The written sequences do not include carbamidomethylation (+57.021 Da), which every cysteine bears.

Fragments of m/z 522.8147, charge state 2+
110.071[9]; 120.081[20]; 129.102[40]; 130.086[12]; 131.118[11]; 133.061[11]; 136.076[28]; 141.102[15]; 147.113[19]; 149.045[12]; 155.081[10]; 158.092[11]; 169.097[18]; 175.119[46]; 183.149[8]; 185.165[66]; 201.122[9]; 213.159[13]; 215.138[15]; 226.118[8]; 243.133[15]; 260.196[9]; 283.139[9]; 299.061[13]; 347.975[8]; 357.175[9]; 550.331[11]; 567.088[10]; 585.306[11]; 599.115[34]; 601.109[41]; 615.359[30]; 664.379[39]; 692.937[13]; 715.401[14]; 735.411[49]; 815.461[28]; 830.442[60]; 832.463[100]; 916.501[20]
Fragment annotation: 175.119 y1 +R, 550.331 y4 +VYL, 664.379 y5 +N, 735.411 y6 +A, 832.463 y7 +P, 213.159 b2 +VI, 158.092 y1-NH3, 185.165 a2, 283.139 internal PAN, 136.076 imm(Y)
Top hit: VIPANVYLR
Confidence in the match: high, 99%
PTMs: none; Chemical formula: C49H81N13O12; Precursor mass error: +2.0 ppm; Measured neutral mass: 1043.615 Da

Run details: The sample under study is from Apis mellifera. The peptides come from proteins digested with trypsin. Mass spectrometer used: Q Exactive.